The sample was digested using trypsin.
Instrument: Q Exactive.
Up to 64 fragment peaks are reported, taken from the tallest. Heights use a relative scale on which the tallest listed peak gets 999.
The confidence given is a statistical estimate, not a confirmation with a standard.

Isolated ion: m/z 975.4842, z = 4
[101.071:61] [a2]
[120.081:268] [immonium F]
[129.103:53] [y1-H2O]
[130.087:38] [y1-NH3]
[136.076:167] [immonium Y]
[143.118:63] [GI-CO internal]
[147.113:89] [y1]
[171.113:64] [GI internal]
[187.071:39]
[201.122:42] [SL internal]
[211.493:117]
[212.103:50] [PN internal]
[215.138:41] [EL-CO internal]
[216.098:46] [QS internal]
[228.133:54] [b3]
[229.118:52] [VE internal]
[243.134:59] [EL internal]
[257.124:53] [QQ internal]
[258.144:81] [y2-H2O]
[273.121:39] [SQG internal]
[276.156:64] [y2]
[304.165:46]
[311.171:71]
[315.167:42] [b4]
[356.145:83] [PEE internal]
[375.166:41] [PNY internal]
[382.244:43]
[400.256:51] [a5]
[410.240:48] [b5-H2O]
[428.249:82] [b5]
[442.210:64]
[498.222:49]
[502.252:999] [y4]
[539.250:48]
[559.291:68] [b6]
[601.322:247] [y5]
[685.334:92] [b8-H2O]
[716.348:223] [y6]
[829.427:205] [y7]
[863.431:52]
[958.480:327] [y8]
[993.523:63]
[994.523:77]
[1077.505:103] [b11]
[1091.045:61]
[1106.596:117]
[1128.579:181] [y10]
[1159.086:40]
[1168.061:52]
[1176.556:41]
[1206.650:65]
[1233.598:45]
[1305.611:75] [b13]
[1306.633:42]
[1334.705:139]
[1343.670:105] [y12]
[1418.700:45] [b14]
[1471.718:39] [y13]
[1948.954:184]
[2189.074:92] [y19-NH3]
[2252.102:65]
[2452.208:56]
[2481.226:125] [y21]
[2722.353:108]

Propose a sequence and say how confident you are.
AGVSLMGSPNYVELFQQQIDHIQSQGIEIDVPEEK [firm]

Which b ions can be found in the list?
b3, b4, b5, b6, b11, b13 and b14.

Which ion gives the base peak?
m/z 502.252 is y4: the last 4 residues (PEEK), charge 1+.

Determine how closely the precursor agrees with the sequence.
The theoretical m/z is 975.4846, which gives an error of -0.5 ppm.